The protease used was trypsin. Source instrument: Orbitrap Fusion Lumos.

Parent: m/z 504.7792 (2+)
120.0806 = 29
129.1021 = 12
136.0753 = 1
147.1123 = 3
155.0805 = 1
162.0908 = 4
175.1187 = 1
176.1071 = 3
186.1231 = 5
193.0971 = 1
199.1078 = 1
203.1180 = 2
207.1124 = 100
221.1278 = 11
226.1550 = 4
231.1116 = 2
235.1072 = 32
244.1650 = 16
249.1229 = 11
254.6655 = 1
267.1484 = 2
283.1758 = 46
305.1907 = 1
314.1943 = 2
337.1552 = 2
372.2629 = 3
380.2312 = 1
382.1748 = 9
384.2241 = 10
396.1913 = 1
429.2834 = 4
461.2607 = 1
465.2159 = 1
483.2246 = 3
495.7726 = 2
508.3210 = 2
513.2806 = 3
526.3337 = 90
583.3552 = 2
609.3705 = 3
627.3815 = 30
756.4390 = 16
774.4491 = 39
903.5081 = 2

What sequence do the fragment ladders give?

The precursor, m/z 504.7792 with charge state 2+, has neutral mass 1007.544 Da.

y series | from C-terminus | start H2O + H+ (19.018):
y1 147.1123: +128.0945 = K
y2 244.1650: +97.0527 = P
y3 372.2629: +128.0979 = K
y4 429.2834: +57.0205 = G
y5 526.3337: +97.0503 = P
y6 627.3815: +101.0478 = T
y7 774.4491: +147.0676 = F
Last y ion to MH+: 234.10 = a mass that would fit A + Y, or F + S, or H + P

Starting from a proton (1.007), the b series reads from the N-terminus:
b2 235.1072: +234.0999 = a mass that would fit A + Y, or F + S, or H + P
b3 382.1748: +147.0676 = F
b4 483.2246: +101.0498 = T

Partial sequence: [234.0999 Da]FTPGKPK.

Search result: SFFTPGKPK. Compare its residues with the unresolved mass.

234.0999: SF, 234.100 by calculation
The peptide's calculated mass is 1007.544 Da.

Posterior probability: 99%
Peak assignments: imm(F) (120.0806), y1-H2O (129.1021), y1 (147.1123), int PG (155.0805), int GK (186.1231), int TP (199.1078), a2 (207.1124), int FT-CO (221.1278), y2-H2O (226.1550), int FT-H2O (231.1116), b2 (235.1072), y2 (244.1650), int FT (249.1229), int PGK (283.1758), y6-H2O²⁺ (305.1907), y6²⁺ (314.1943), y3 (372.2629), int PGKP (380.2312), b3 (382.1748), int TPGK (384.2241), int FFT (396.1913), y4 (429.2834), y8²⁺ (461.2607), b4-H2O (465.2159), b4 (483.2246), parent-H2O²⁺ (495.7726), y5 (526.3337), y6-H2O (609.3705), y6 (627.3815), y7-H2O (756.4390), y7 (774.4491), y8-H2O (903.5081)